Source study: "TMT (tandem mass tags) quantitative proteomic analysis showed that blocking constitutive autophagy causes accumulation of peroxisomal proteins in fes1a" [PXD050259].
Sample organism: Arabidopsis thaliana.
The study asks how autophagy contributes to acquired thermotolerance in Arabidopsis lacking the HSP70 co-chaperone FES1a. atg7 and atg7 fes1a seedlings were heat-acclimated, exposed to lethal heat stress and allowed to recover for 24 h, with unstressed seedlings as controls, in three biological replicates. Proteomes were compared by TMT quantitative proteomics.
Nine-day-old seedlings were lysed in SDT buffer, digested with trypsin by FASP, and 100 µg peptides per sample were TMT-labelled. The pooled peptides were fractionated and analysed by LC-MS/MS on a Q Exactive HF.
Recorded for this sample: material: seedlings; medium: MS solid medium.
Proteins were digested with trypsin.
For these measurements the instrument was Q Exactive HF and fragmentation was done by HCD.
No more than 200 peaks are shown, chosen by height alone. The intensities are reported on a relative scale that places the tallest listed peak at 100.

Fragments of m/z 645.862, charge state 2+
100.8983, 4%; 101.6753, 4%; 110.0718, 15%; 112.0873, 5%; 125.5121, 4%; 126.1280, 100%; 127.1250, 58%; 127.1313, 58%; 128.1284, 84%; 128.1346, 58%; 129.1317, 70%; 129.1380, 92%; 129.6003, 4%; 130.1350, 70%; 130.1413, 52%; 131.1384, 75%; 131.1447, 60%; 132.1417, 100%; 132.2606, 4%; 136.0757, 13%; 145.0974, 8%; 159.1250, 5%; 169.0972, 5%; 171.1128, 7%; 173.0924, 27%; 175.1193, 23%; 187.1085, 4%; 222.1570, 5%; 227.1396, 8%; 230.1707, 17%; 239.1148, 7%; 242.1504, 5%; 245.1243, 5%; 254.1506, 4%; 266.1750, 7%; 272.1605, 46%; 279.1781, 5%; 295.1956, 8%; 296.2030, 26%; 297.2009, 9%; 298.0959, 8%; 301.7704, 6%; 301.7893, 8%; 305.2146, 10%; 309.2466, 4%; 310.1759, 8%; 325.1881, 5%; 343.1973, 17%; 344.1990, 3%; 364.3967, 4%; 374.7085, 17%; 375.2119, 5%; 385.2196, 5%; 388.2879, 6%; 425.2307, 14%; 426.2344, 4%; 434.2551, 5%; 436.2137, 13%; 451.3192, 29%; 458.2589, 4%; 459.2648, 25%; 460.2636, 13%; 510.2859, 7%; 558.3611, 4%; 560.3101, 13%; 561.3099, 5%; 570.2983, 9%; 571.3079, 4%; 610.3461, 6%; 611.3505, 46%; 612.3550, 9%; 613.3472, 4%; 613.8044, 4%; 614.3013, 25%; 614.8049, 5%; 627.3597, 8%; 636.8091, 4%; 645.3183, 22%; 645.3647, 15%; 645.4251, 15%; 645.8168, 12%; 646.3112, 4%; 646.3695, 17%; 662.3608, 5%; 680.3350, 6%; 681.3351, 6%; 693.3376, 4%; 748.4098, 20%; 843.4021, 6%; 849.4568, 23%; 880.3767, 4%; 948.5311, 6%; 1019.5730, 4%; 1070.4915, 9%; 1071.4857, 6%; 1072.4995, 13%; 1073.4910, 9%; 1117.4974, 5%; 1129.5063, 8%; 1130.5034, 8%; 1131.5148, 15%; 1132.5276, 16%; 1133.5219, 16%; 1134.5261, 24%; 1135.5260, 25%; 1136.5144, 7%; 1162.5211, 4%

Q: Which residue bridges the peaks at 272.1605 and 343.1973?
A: The residue matching the gap of 71.0368 is alanine (A), residue mass 71.0371.

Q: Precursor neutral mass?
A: By the relation M = (m/z − 1.00728) × 2, M is 1289.709 Da.

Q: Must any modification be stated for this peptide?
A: Yes, report carbamidomethylation on C8 and a TMTpro tag on K9.

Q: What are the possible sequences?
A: TAVAVTHC(+57.02)K(+304.21), near certain, 99%

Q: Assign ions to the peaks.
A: 451.32 [y1] | 611.35 [y2] | 748.41 [y3] | 849.46 [y4] | 425.23 [y4++] | 948.53 [y5] | 1019.57 [y6] | 510.29 [y6++] | 173.09 [b2] | 272.16 [b3] | 343.20 [b4] | 254.15 [b3-H2O] | 325.19 [b4-H2O] | 662.36 [b7-H2O] | 145.10 [a2] | 242.15 [int AVA] | 110.07 [Imm-H] | 305.21 [tag ion] | 126.13 [reporter] | 127.13 [reporter] | 127.13 [reporter] | 128.13 [reporter] | 128.13 [reporter] | 129.13 [reporter] | 129.14 [reporter] | 130.14 [reporter] | 130.14 [reporter] | 131.14 [reporter] | 131.14 [reporter] | 132.14 [reporter] | 344.20 [b4 M+1] | 612.36 [y2 M+1]

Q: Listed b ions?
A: b2, b3 and b4.

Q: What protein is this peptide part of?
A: Small ribosomal subunit protein uS9z (RPS16A, Q9SK22), residues 18 to 26 (shared; other genes: 3).

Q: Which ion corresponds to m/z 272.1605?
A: At m/z 272.1605 the ion is b3, which denotes the first 3 residues (TAV), charge 1+.